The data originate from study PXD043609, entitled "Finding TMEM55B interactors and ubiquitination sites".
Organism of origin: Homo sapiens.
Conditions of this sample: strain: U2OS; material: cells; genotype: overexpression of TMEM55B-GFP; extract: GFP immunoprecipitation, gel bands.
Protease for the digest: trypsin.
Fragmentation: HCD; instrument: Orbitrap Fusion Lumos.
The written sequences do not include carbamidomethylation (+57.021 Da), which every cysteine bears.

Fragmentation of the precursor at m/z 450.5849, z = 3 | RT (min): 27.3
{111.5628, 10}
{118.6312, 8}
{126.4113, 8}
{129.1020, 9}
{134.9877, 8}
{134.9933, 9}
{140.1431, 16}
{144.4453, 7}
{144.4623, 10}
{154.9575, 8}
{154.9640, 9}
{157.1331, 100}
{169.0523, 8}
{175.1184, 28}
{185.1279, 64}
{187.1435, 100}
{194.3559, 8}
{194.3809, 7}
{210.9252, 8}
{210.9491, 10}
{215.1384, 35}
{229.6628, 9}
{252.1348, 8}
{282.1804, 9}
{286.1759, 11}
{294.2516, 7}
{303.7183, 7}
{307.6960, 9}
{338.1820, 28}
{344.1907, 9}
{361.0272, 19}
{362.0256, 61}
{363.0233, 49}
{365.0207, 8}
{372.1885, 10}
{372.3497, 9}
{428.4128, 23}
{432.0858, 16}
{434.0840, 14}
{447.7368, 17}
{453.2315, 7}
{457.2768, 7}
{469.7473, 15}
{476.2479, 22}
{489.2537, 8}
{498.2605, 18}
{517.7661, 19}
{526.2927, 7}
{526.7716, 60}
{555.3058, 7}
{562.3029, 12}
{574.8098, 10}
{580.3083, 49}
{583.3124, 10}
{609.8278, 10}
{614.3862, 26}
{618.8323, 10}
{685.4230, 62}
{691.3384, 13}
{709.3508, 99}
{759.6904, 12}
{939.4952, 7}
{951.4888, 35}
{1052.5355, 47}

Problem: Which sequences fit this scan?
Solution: LAITK(gg)EELYR
ID confidence: 0.99

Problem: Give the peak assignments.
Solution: 157.13: a2 | 175.12: y1 | 185.13: b2 | 187.14: internal-IT-28 | 215.14: internal-IT | 286.18: internal-AIT | 338.18: y2 | 344.19: internal-TK(gg) | 372.19: internal-K(gg)E | 457.28: internal-ITK(gg) | 476.25: y6^2 | 517.77: y7-18^2 | 526.77: y7^2 | 562.30: y4-18 | 580.31: y4 | 583.31: y8^2 | 609.83: y9-18^2 | 618.83: y9^2 | 691.34: y5-18 | 709.35: y5 | 951.49: y6 | 1052.54: y7

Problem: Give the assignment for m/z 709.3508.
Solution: m/z 709.3508 corresponds to y5, i.e. the last 5 residues (EELYR), charge 1+.

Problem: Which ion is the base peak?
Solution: mz=157.1331; ion=a2; description=the first 2 residues (LA), charge 1+, minus CO